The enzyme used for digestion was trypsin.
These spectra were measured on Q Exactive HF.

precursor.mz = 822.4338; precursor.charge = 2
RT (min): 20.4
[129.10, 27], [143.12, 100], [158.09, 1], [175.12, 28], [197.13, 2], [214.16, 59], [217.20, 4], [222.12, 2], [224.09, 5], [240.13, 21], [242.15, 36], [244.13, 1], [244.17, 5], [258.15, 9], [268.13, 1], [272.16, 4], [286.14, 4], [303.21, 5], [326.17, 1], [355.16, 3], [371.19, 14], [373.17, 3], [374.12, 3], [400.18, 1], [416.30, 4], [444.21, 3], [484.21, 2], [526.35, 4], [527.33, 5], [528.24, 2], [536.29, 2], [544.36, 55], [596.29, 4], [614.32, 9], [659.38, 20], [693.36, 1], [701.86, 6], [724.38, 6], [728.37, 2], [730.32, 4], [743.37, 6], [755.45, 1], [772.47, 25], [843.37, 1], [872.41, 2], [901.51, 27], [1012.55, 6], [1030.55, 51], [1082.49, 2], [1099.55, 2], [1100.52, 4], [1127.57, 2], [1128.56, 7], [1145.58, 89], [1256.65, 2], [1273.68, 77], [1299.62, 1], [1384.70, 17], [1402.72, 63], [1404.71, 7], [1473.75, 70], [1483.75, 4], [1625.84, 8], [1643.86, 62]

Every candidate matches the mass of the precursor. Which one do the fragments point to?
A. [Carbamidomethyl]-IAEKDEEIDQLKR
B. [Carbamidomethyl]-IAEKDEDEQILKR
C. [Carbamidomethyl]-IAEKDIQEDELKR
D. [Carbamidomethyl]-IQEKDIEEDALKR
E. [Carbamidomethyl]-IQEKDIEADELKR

(A)

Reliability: fairly confident, 90%
Assigned peaks:
143.12 → a1
158.09 → y1-NH3
175.12 → y1
214.16 → a2
240.13 → internal EK-H2O
242.15 → b2
244.13 → internal KD
258.15 → internal EK
303.21 → y2
355.16 → internal EKD-H2O
371.19 → b3
373.17 → internal EKD
374.12 → internal DEE
416.30 → y3
444.21 → internal AEKD
526.35 → y4-H2O
527.33 → y4-NH3
544.36 → y4
614.32 → b5
659.38 → y5
693.36 → y11-NH3++
701.86 → y11++
728.37 → y12-H2O++
755.45 → y6-NH3
772.47 → y6
872.41 → b7
901.51 → y7
1012.55 → y8-H2O
1030.55 → y8
1082.49 → b9-H2O
1100.52 → b9
1127.57 → y9-H2O
1128.56 → y9-NH3
1145.58 → y9
1256.65 → y10-NH3
1273.68 → y10
1384.70 → y11-H2O
1402.72 → y11
1473.75 → y12
1643.86 → parent